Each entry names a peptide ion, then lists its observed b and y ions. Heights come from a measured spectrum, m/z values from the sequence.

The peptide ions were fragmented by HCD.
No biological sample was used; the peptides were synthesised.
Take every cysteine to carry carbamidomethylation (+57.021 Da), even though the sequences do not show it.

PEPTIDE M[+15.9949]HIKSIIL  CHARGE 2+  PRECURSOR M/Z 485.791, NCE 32
839.481   29 "b7"; 726.397   100 "b6"; 686.481   21 "y6"; 613.313   33 "b5";
526.281   28 "b4"; 420.244   9 "b7^2"; 412.274   10 "y7^2"; 398.186   87 "b3";
363.702   32 "b6^2"; 285.102   84 "b2"; 245.186   60 "y2"; 132.102   52 "y1"

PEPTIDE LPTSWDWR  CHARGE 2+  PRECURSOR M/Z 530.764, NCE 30
947.437   23 "y7"; 850.384   54 "y6"; 749.337   36 "y5"; 700.330   10 "b6";
662.305   12 "y4"; 476.225   8 "y3"; 474.222   100 "y7^2"; 399.224   2 "b4";
361.198   58 "y2"; 312.192   4 "b3"; 211.144   14 "b2"; 175.119   3 "y1"

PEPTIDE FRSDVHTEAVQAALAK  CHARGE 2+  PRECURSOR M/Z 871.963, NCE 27
1596.813   4 "b15"; 1525.776   8 "b14"; 1439.749   2 "y14"; 1412.692   12 "b13";
1341.655   6 "b12"; 1270.617   7 "b11"; 1237.690   6 "y12"; 1142.559   10 "b10";
1138.621   4 "y11"; 1043.490   5 "b9"; 1001.563   2 "y10"; 972.453   8 "b8";
843.411   4 "b7"; 798.910   52 "b15^2"; 771.472   4 "y8"; 763.392   55 "b14^2";
742.363   6 "b6"; 706.849   100 "b13^2"; 700.435   2 "y7"; 671.331   47 "b12^2";
635.812   22 "b11^2"; 605.304   5 "b5"; 601.367   6 "y6"; 571.783   6 "b10^2";
522.249   7 "b9^2"; 506.236   13 "b4"; 473.308   9 "y5"; 402.271   10 "y4";
331.234   10 "y3"; 304.177   3 "b2"; 147.113   5 "y1"

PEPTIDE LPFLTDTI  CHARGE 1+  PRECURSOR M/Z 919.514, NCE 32
806.429   10 "y7"; 788.419   9 "b7"; 687.371   15 "b6"; 572.344   7 "b5";
562.308   2 "y5"; 471.297   22 "b4"; 449.224   2 "y4"; 358.213   100 "b3";
348.177   2 "y3"; 233.150   4 "y2"; 211.144   43 "b2"

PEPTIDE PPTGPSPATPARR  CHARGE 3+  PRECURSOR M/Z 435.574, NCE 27
806.404   1 "b9"; 705.357   5 "b8"; 604.331   100 "y12^2"; 600.358   1 "y5";
565.801   3 "b12^2"; 555.804   56 "y11^2"; 537.267   4 "b6"; 505.281   39 "y10^2";
499.310   10 "y4"; 476.770   11 "y9^2"; 428.243   1 "y8^2"; 384.727   4 "y7^2";
353.182   2 "b4"; 300.682   2 "y5^2"; 296.160   2 "b3"; 250.159   8 "y4^2";
195.113   3 "b2"; 175.119   5 "y1"